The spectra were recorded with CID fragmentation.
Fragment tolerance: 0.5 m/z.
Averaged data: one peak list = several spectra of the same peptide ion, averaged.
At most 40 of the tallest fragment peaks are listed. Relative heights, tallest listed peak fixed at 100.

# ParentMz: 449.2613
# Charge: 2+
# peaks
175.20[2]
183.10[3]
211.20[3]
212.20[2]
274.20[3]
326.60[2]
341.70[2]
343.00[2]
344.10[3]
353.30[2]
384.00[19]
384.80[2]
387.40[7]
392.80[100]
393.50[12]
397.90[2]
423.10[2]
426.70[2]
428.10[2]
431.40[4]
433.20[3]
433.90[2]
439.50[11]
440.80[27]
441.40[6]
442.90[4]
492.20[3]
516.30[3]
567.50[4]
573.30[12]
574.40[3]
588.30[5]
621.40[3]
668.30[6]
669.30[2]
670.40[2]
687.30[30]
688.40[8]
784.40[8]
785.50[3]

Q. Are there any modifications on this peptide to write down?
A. No, nothing to report.

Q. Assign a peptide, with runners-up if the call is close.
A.
1) LPNGEIVR (99%)

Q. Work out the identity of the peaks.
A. y1 175.20, a2 183.10, b2 211.20, y2 274.20, y7-H2O 2+ 384.00, y3 387.40, y7 2+ 392.80, y4 516.30, y5 573.30, y5 13C 574.40, y6 687.30, y6 13C 688.40, y7 784.40, y7 13C 785.50

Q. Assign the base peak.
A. The peak at m/z 392.80 is assigned to y7 2+, which represents the last 7 residues (PNGEIVR), charge 2+.

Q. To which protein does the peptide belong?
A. Probable NAD-specific glutamate dehydrogenase (gdh2, Q9USN5), residues 851 to 858.

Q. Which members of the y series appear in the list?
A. y1, y2, y3, y4, y5, y6 and y7.